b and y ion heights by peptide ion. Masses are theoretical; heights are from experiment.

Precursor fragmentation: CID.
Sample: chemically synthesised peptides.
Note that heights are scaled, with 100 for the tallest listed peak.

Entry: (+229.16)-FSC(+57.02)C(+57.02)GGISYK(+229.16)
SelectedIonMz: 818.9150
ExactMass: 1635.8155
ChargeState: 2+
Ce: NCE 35
mz: [376.276, 377.239, 464.271, 539.339, 624.301, 626.371, 739.455, 784.332, 796.477, 841.353, 853.498, 898.375, 1011.459, 1013.529, 1098.491, 1173.559, 1260.591, 1261.554]
int: [52, 43, 23, 42, 18, 98, 18, 26, 37, 13, 51, 44, 62, 44, 42, 37, 100, 60]
ann: ["y1", "b1", "b2", "y2", "b3", "y3", "y4", "b4", "y5", "b5", "y6", "b6", "b7", "y7", "b8", "y8", "y9", "b9"]

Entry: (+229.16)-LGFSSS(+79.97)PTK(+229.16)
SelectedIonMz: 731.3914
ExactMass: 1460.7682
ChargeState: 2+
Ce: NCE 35
mz: [343.254, 376.276, 400.276, 477.323, 531.757, 547.344, 574.376, 634.376, 721.408, 741.375, 828.407, 888.407, 915.439, 1062.507, 1086.507, 1119.528]
int: [8, 20, 6, 1, 1, 9, 100, 7, 8, 1, 1, 4, 4, 2, 3, 5]
ann: ["b1", "y1", "b2", "y2", "y7^2", "b3", "y3", "b4", "b5", "y4", "y5", "b6", "y6", "y7", "b8", "y8"]

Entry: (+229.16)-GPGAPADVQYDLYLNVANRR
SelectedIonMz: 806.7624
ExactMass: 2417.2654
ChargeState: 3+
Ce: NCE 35
mz: [258.654, 287.192, 365.209, 421.751, 441.266, 503.283, 512.303, 516.300, 559.825, 609.356, 617.339, 680.393, 698.870, 729.411, 762.900, 795.420, 812.434, 842.495, 869.947, 894.488, 953.992, 989.511, 1005.559, 1018.021, 1022.547, 1066.548, 1118.643, 1122.584, 1185.610, 1233.670, 1300.637, 1413.721, 1576.785, 1623.860]
int: [2, 6, 2, 2, 8, 5, 39, 2, 100, 3, 5, 7, 4, 2, 3, 56, 18, 2, 4, 17, 29, 9, 1, 5, 13, 41, 8, 30, 2, 2, 27, 2, 1, 1]
ann: ["y4^2", "b1", "y6^2", "y7^2", "b3", "y8^2", "b4", "y4", "y9^2", "b5", "y10^2", "b6", "y11^2", "y6", "y12^2", "b7", "y13^2", "y7", "y14^2", "b8", "y16^2", "y17^2", "y8", "y18^2", "b9", "y19^2", "y9", "b19^2", "b10", "y10", "b11", "b12", "b13", "y13"]

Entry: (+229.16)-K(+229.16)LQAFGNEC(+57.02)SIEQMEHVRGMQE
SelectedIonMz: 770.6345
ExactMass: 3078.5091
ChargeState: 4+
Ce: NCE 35
mz: [276.119, 294.218, 350.760, 414.789, 428.708, 450.308, 458.536, 464.181, 493.230, 496.231, 523.842, 525.241, 552.352, 558.750, 578.585, 587.428, 609.374, 620.282, 621.599, 622.779, 659.613, 673.895, 678.621, 687.300, 700.512, 719.350, 727.643, 751.323, 753.911, 787.359, 794.009, 797.427, 820.752, 828.571, 831.703, 853.969, 856.409, 867.374, 872.786, 891.793, 899.608, 918.490, 931.895, 935.473, 978.159, 982.519, 985.452, 988.917, 1017.427, 1046.676, 1048.039, 1090.962, 1103.698, 1112.561, 1116.492, 1126.480, 1181.090, 1244.551, 1373.594]
int: [1, 3, 1, 7, 7, 14, 1, 1, 3, 5, 16, 3, 7, 5, 3, 7, 19, 25, 8, 4, 11, 26, 7, 5, 10, 19, 23, 8, 100, 11, 3, 48, 18, 4, 10, 18, 23, 7, 14, 10, 4, 40, 1, 27, 15, 32, 22, 10, 7, 4, 4, 3, 3, 26, 14, 3, 1, 5, 8]
ann: ["y2", "b1^2", "b2^2", "b3^2", "y7^2", "b4^2", "y11^3", "y4", "y8^2", "y12^3", "b5^2", "y13^3", "b6^2", "y9^2", "y14^3", "b1", "b7^2", "y5", "y15^3", "y10^2", "y16^3", "b8^2", "y17^3", "y11^2", "b2", "y6", "y18^3", "y19^3", "b9^2", "y13^2", "y20^3", "b10^2", "b17^3", "b3", "y21^3", "b11^2", "y7", "y14^2", "b18^3", "b19^3", "b4", "b12^2", "y15^2", "b20^3", "b21^3", "b13^2", "y8", "y16^2", "y17^2", "b5", "b14^2", "y18^2", "b6", "b15^2", "y9", "y19^2", "b16^2", "y10", "y11"]

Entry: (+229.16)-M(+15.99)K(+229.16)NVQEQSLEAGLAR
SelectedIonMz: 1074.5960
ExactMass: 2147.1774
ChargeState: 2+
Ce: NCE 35
mz: [377.206, 408.732, 416.262, 487.299, 601.312, 616.341, 707.868, 710.387, 729.425, 734.464, 766.929, 816.457, 848.506, 866.969, 886.497, 895.480, 944.516, 947.575, 952.022, 987.540, 1201.617, 1204.676, 1300.686, 1332.735, 1414.729, 1419.767, 1532.851, 1661.893, 1732.930, 1771.986, 1903.036, 1974.073]
int: [12, 3, 16, 100, 6, 25, 3, 3, 28, 16, 3, 34, 16, 44, 84, 34, 91, 41, 16, 44, 66, 56, 25, 25, 28, 12, 9, 72, 19, 22, 12, 19]
ann: ["b1", "y8^2", "y4", "y5", "y11^2", "y6", "y13^2", "b8^2", "y7", "b2", "b9^2", "y8", "b3", "b11^2", "y14^2", "b12^2", "y9", "b4", "b13^2", "b14^2", "y11", "b6", "y12", "b7", "y13", "b8", "b9", "b10", "b11", "y14", "b13", "b14"]

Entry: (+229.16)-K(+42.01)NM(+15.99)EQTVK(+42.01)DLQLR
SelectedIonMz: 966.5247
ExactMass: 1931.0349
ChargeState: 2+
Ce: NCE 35
mz: [288.203, 400.276, 416.262, 514.319, 529.346, 644.373, 661.354, 758.898, 790.397, 814.478, 822.927, 879.469, 913.547, 918.455, 1014.594, 1019.503, 1118.571, 1142.653, 1271.695, 1288.677, 1403.704, 1418.731, 1516.788, 1532.774, 1644.846, 1757.931]
int: [2, 17, 5, 10, 100, 17, 2, 1, 8, 18, 1, 3, 13, 11, 13, 5, 14, 16, 9, 11, 54, 2, 6, 10, 2, 5]
ann: ["y2", "b1", "y3", "b2", "y4", "y5", "b3", "b10^2", "b4", "y6", "b11^2", "b12^2", "y7", "b5", "y8", "b6", "b7", "y9", "y10", "b8", "b9", "y11", "b10", "y12", "b11", "b12"]

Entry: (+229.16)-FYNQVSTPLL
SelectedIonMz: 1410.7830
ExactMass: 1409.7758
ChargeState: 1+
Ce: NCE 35
mz: [540.302, 654.345, 782.403, 881.472, 968.504, 1034.552, 1069.552, 1166.604, 1279.688]
int: [4, 10, 36, 56, 39, 3, 100, 2, 41]
ann: ["b2", "b3", "b4", "b5", "b6", "y9", "b7", "b8", "b9"]

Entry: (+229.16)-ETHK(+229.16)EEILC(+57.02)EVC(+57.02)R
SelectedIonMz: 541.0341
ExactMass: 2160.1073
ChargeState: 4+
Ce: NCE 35
mz: [299.163, 318.864, 335.150, 359.213, 362.149, 404.892, 418.691, 434.218, 442.587, 477.792, 480.282, 533.625, 563.261, 567.959, 576.639, 601.641, 606.835, 609.662, 663.377, 719.919, 723.291, 782.905, 799.934, 836.375, 864.456, 949.459]
int: [2, 3, 5, 4, 17, 69, 8, 13, 100, 6, 58, 10, 19, 1, 15, 10, 21, 5, 26, 16, 45, 3, 2, 15, 2, 2]
ann: ["b3^2", "b4^3", "y2", "b1", "y5^2", "b6^3", "y6^2", "y3", "b7^3", "b4^2", "b8^3", "b9^3", "y4", "y11^3", "b10^3", "y12^3", "b6^2", "b11^3", "b7^2", "b8^2", "y5", "y10^2", "b9^2", "y6", "b10^2", "y7"]

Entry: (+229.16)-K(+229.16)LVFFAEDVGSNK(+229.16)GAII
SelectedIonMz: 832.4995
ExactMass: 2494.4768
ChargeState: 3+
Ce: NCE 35
mz: [400.294, 473.828, 547.362, 582.881, 647.402, 704.916, 730.502, 754.450, 782.961, 799.581, 844.545, 883.498, 931.577, 946.649, 988.599, 1062.127, 1087.667, 1090.638, 1126.156, 1164.755, 1182.698, 1202.694, 1293.797, 1331.737, 1408.824]
int: [8, 4, 12, 17, 17, 100, 4, 65, 54, 4, 6, 8, 6, 2, 31, 6, 10, 2, 21, 2, 2, 4, 2, 2, 2]
ann: ["b3^2", "b4^2", "b5^2", "b6^2", "b7^2", "b8^2", "y5", "b9^2", "b10^2", "b3", "y6", "b12^2", "y7", "b4", "y8", "b13^2", "y9", "b14^2", "b15^2", "b6", "b16^2", "y10", "b7", "y11", "b8"]

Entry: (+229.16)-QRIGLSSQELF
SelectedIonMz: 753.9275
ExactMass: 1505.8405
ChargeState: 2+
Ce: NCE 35
mz: [279.170, 358.229, 399.263, 442.779, 486.295, 514.330, 536.271, 550.325, 614.846, 623.304, 627.414, 671.388, 684.435, 710.336, 797.519, 884.552, 971.584, 1099.642, 1149.626, 1228.685, 1341.769]
int: [1, 2, 1, 2, 2, 4, 6, 19, 100, 1, 3, 88, 2, 1, 4, 2, 2, 4, 3, 8, 1]
ann: ["y2", "b1", "b5^2", "b6^2", "b7^2", "b2", "y4", "b8^2", "b9^2", "y5", "b3", "b10^2", "b4", "y6", "b5", "b6", "b7", "b8", "y10", "b9", "b10"]

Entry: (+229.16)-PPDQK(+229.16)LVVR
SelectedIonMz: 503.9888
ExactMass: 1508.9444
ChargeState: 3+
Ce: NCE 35
mz: [175.119, 422.303, 486.340, 512.813, 539.303, 543.845, 569.355, 592.372, 618.889, 667.361, 668.424]
int: [6, 1, 100, 9, 42, 2, 10, 8, 29, 4, 35]
ann: ["y1", "y5^2", "y4", "b5^2", "b3", "y7^2", "b6^2", "y8^2", "b7^2", "b4", "b8^2"]